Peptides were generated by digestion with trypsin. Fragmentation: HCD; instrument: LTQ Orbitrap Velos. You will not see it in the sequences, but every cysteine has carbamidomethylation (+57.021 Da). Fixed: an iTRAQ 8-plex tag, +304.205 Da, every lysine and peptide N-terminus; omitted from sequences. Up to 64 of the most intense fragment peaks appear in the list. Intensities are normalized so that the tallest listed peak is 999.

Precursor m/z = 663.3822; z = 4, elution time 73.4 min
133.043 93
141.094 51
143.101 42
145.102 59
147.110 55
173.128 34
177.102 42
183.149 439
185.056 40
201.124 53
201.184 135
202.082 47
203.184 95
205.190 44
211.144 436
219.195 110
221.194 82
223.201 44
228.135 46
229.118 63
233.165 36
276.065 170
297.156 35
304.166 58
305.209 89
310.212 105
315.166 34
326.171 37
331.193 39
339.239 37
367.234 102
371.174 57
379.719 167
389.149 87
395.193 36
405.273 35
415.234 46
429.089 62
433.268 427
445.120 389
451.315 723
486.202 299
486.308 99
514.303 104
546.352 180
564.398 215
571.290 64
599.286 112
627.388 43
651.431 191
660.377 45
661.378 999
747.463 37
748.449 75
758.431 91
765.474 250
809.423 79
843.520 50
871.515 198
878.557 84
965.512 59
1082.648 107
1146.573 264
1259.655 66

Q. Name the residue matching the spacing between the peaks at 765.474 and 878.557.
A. The peaks are 113.083 apart, matching leucine or isoleucine (L/I) with residue mass 113.084.

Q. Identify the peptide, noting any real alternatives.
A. QLDPLCDIPLVGFINSLK
Chance of being right: 0.99

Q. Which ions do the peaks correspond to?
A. 133.04 [C(cam) immonium] | 173.13 [int(SL-CO)] | 183.15 [int(PL-CO)] | 201.12 [int(SL)] | 202.08 [int(NS)] | 211.14 [int(PL)] | 228.14 [int(IN)] | 229.12 [int(LD)] | 276.07 [int(CD)] | 297.16 [int(INS-H2O)] | 304.17 [int(VGF)] | 305.21 [tag ion] | 310.21 [int(PLV)] | 315.17 [int(INS)] | 326.17 [int(LDP)] | 367.23 [int(PLVG)] | 371.17 [int(PLC)] | 389.15 [int(LCD)] | 405.27 [a1] | 433.27 [b1] | 451.32 [y1] | 486.20 [int(DPLC)] | 514.30 [int(PLVGF)] | 546.35 [b2] | 564.40 [y2] | 599.29 [int(PLCDI)] | 627.39 [int(PLVGFI)] | 651.43 [y3] | 661.38 [b3] | 747.46 [y4-H2O] | 748.45 [y4-NH3] | 758.43 [b4] | 765.47 [y4] | 843.52 [a5] | 871.52 [b5] | 878.56 [y5] | 1082.65 [y7] | 1146.57 [b7] | 1259.66 [b8]

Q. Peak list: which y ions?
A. y1, y2, y3, y4, y5 and y7.

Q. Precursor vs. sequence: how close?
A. The computed m/z is 663.3829; the error is therefore -1.1 ppm.

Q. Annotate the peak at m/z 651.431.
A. What appears at m/z 651.431 is y3, namely the last 3 residues (SLK), charge 1+.